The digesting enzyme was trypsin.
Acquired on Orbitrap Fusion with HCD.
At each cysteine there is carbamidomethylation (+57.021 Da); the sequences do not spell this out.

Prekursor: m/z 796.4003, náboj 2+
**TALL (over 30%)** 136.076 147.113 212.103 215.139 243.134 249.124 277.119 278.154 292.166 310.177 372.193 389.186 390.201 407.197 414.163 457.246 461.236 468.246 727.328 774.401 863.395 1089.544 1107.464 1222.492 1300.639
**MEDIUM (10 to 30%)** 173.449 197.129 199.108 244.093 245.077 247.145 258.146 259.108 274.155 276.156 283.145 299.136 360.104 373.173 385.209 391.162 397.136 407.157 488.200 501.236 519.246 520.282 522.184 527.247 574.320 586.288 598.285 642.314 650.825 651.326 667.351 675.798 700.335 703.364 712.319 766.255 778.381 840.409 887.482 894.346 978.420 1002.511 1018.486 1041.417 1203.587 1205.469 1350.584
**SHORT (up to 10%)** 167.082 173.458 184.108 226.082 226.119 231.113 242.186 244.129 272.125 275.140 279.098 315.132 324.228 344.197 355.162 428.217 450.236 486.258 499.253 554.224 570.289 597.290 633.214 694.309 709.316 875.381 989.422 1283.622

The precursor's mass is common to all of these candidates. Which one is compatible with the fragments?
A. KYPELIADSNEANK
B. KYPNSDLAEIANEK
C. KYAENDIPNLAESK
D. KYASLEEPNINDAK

Choice B, KYPNSDLAEIANEK. The b and y ions that match come to 6 for A, 15 for B, 4 for C and 5 for D.

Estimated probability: 99%
Annotation:
ion	m/z
immonium Y	136.076
y(1)	147.113
y(2)-H2O	258.146
b(2)-H2O	274.155
b(2)-NH3	275.140
y(2)	276.156
b(2)	292.166
internal-PNS	299.136
internal-ANE	315.132
b(3)-NH3	372.193
y(3)-NH3	373.173
internal-AEIA	385.209
y(3)	390.201
internal-PNSD	414.163
internal-EIAN	428.217
y(4)	461.236
b(9)-NH3(2+)	501.236
internal-PNSDL	527.247
y(5)	574.320
internal-PNSDLA	598.285
y(12)-NH3(2+)	642.314
y(12)(2+)	650.825
y(12)(2+) 13C	651.326
y(6)	703.364
y(7)	774.401
y(8)	887.482
y(9)	1002.511
b(9)	1018.486
y(10)	1089.544
y(11)	1203.587
y(12)-NH3	1283.622
y(12)	1300.639
Probable second peptide in the scan: ELKDEDYNEFYK [z=2] - b(2) 243.134, y(2) 310.177, y(3) 457.246, b(4) 486.258, y(4) 586.288, y(5) 700.335, y(6) 863.395, y(7) 978.420, y(8) 1107.464, y(9) 1222.492, y(10) 1350.584